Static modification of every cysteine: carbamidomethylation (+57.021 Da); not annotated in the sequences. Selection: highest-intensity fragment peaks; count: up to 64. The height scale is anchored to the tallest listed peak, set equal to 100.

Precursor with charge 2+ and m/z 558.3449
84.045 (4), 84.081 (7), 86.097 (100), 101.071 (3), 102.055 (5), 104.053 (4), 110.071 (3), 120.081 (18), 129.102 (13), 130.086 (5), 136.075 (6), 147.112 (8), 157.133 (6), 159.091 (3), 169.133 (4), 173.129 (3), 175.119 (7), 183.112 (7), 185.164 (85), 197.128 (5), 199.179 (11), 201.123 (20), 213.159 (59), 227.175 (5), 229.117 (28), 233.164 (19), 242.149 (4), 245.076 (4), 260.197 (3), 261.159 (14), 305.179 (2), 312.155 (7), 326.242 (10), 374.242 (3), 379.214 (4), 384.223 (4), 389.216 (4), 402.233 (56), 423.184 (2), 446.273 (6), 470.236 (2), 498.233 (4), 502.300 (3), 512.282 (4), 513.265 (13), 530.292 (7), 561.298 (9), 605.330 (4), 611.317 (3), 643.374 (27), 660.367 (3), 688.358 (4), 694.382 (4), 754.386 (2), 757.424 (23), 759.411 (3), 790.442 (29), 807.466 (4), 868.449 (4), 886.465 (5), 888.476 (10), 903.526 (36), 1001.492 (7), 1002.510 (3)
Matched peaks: 147.112 = y1, 305.179 = y3, 402.233 = y4, 530.292 = y5, 643.374 = y6, 790.442 = y7, 903.526 = y8, 213.159 = b2, 326.242 = b3, 129.102 = y1-H2O, 130.086 = y1-NH3, 201.123 = y2-NH3, 384.223 = y4-H2O, 512.282 = y5-H2O, 513.265 = y5-NH3, 185.164 = a2, 233.164 = internal LF-CO, 242.149 = internal IQ, 261.159 = internal LF, 374.242 = internal LFI, 389.216 = internal FIQ, 502.300 = internal LFIQ, 84.045 = immonium Q-NH3, 84.081 = immonium K-NH3, 86.097 = immonium L/I, 101.071 = immonium Q, 120.081 = immonium F
ID: LVLFIQPSAK
Reliability: 99%
Mods: none; Chemical formula: C54H90N12O13; Calculated monoisotopic mass: 1114.6750 Da; Precursor mass error: +0.2 ppm; Share of listed intensity explained: 72%; Cleavages seen: 7 of 9; Source protein: Nodal modulator 1 (100118729, A0A7M7H8G7); Measured neutral mass: 1114.675 Da
Likely also present: LDEPVDWIK [z=2] - 229.117 = b2, 260.197 = y2, 446.273 = y3, 561.298 = y4, 660.367 = y5, 757.424 = y6, 886.465 = y7, 1001.492 = y8

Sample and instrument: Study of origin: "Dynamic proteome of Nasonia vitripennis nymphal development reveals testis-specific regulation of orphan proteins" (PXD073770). The biological material was derived from Nasonia vitripennis. The protein sample was treated with trypsin for digestion. Analysis was carried out on Q Exactive HF.